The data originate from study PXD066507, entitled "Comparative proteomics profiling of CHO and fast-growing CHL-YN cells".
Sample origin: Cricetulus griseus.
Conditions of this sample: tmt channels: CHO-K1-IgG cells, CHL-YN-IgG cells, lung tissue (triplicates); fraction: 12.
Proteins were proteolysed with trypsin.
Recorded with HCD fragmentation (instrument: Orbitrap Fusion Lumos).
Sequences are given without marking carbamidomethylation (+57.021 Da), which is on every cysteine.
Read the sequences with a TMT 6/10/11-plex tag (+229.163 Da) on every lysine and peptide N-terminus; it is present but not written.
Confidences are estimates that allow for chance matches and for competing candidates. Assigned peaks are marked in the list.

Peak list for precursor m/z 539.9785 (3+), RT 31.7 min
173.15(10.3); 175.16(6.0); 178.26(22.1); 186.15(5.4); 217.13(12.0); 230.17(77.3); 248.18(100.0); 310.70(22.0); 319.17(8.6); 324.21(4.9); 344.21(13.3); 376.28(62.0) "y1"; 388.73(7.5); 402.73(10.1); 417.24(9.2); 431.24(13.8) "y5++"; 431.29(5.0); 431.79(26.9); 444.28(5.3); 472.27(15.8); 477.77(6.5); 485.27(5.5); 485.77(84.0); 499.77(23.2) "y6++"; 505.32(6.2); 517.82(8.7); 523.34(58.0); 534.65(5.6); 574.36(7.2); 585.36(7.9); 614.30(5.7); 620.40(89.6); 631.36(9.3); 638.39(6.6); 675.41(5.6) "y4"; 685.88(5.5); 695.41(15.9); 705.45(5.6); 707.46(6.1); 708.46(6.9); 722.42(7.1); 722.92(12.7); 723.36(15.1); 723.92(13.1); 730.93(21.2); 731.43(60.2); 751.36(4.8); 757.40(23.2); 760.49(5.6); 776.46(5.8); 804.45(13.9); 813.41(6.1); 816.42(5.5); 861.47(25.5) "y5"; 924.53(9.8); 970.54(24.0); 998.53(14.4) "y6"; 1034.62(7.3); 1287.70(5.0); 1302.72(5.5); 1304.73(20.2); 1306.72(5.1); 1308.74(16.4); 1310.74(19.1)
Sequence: RPHHWPAMK (90%)
PTMs: only the fixed ones
Molecular formula: C69[13C]8H118N20[15N]2O14S
Theoretical neutral mass: 1616.9128 Da
Explained intensity: 13%
Neutral mass: 1616.914 Da